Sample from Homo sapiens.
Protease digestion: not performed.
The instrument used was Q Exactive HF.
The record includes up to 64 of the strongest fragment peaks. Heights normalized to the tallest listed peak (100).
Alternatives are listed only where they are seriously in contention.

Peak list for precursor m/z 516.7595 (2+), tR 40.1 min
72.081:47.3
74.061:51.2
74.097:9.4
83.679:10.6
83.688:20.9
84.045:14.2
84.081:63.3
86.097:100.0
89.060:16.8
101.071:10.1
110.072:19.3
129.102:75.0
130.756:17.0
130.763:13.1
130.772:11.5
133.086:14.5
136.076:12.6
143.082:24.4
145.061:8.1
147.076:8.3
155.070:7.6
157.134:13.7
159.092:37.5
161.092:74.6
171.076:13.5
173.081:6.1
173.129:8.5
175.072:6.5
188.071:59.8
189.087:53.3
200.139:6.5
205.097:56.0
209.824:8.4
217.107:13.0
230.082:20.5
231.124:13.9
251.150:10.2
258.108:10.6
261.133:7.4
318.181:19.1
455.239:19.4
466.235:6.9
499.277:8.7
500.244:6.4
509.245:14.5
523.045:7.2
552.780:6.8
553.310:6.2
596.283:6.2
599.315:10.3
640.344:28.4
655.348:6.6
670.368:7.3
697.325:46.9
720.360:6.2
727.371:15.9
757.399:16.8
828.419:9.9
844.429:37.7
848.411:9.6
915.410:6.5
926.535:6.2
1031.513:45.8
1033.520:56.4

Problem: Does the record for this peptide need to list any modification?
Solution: No reportable modification.

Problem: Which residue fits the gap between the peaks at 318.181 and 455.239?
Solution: The gap amounts to 137.058; the matching residue is histidine (H) at residue mass 137.059.

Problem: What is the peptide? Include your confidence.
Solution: TSSSSKHLW 0.99

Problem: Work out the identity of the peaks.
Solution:
y1	205.097
y2	318.181
y3	455.239
y5	670.368
y6	757.399
y7	844.429
y8++	466.235
b2	189.087
b8	828.419
b2-H2O	171.076
b3-H2O	258.108
b7-H2O	697.325
a1	74.061
a2	161.092
int(SS-CO)	147.076
int(SS)	175.072
int(HL)	251.150
immonium K-NH3	84.081
immonium L/I	86.097
immonium H	110.072
immonium W	159.092

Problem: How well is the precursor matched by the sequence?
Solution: Expected m/z 516.7591; deviation +0.8 ppm.

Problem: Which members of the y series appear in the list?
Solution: y1, y2, y3, y5, y6, y7 and y8.

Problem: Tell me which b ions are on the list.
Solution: b2 and b8.